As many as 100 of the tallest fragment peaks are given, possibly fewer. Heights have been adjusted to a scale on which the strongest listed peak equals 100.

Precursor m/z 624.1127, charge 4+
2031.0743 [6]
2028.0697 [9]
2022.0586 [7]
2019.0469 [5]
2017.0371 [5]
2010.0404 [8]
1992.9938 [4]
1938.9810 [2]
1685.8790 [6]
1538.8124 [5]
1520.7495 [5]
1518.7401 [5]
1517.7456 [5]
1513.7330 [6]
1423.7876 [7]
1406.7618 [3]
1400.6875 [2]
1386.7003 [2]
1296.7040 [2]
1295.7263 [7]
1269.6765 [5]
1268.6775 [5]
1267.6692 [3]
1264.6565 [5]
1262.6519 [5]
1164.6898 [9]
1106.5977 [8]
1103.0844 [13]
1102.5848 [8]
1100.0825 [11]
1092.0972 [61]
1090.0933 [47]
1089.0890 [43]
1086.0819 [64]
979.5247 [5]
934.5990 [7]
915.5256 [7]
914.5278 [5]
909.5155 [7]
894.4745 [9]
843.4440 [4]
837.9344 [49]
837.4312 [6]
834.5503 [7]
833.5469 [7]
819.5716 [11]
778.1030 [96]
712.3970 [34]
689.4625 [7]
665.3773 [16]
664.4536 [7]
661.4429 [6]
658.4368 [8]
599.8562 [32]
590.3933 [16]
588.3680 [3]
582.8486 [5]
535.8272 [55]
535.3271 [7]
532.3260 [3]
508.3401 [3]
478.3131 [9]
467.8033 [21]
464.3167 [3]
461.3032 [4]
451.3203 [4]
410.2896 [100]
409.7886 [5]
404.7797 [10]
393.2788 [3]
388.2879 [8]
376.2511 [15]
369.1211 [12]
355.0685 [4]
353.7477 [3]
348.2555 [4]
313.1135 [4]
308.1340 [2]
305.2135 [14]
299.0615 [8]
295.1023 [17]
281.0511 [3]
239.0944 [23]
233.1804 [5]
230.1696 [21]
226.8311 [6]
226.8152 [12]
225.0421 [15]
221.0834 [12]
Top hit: (+304.21)-AK(+304.21)FDQMTEDLVK(+304.21)R, probability 99%
Chemical formula: C92[13C]21H188N22[15N]6O31S; Calculated monoisotopic mass: 2492.4243 Da; Share of listed intensity explained: 40%; Backbone bonds with an ion: 10 of 12; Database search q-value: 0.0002; Source protein: Chaperone protein DnaK (dnaK, Q6MNF8); Position in protein: 295-307; Taxon: Bdellovibrio bacteriovorus; Precursor neutral mass: 2492.422 Da
Ions assigned: whole tag (305.2135), a1 (348.2555), y3^2 (353.7477), b1 (376.2511), b2^2 (404.7797), y4^2 (410.2896), y5^2 (467.8033), b3^2 (478.3131), y6^2 (532.3260), b4^2 (535.8272), y7^2 (582.8486), y2-NH3 (590.3933), b5^2 (599.8562), b6^2 (665.3773), y3-NH3 (689.4625), y9^2 (712.3970), y4 (819.5716), b9^2 (837.9344), y11^2 (843.4440), b10^2 (894.4745), y5 (934.5990), y7 (1164.6898), y8 (1295.7263), y9-NH3 (1406.7618), y9 (1423.7876), y10 (1538.8124), y11 (1685.8790)

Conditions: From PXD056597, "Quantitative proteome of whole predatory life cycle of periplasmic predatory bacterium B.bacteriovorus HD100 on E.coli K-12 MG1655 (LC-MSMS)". In terms of species, the sample is from Bdellovibrio bacteriovorus HD100. The sample: strain: HD100 and K-12 MG1655; material: cell pellet; genotype: wild type; medium: Ca/HEPES buffer. Digestion of the proteins employed trypsin. The mass spectrometer used for acquisition was Orbitrap Fusion Lumos.